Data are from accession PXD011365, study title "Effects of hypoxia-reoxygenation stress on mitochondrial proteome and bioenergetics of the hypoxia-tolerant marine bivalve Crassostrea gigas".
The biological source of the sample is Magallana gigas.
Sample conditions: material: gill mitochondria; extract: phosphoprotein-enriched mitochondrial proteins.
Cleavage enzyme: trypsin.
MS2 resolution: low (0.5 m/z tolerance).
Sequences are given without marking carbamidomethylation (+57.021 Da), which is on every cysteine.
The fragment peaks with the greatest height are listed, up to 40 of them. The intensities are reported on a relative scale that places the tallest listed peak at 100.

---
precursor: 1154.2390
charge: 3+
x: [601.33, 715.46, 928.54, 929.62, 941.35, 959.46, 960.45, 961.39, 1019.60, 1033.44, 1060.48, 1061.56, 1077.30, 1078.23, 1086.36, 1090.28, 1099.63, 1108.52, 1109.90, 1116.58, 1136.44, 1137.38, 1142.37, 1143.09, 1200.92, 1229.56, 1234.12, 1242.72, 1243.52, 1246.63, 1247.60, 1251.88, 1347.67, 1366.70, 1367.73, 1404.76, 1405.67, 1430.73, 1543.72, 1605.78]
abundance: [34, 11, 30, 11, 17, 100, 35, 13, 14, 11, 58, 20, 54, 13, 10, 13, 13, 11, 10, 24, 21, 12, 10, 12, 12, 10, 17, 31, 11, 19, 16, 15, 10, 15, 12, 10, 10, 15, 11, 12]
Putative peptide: IDKDQSGAISASELQQALSNGTWTPFNPETVR
Probability correct: 0.90
Formula: C149H234N42O53 | Monoisotopic mass: 3459.6906 Da | Mass error: +1.3 ppm | Share of listed intensity explained: 63% | Protein match: Programmed cell death protein 6 (A0A8W8MVC2) | Location: 33-64 | Observed mass: 3459.695 Da | Order not shown by the fragments: D2-L18, S19-N20, P25-F26, P28-R32
Peak annotations:
959.46	y8+
1060.48	y9+
960.45	y8+ isotope
601.33	y5+
1242.72	b24-H2O++
928.54	b18++ or b9+
1116.58	y31+++
1061.56	y9+ isotope
1246.63	y10+
1247.60	y10+ isotope
1430.73	b27++
1251.88	b24++
1200.92	b23++
1605.78	y14+
1108.52	b22++
715.46	y6+
1543.72	b15+ or b29++
1347.67	y11+
1405.67	y12+ isotope
1404.76	y12+
1229.56	y10-NH3+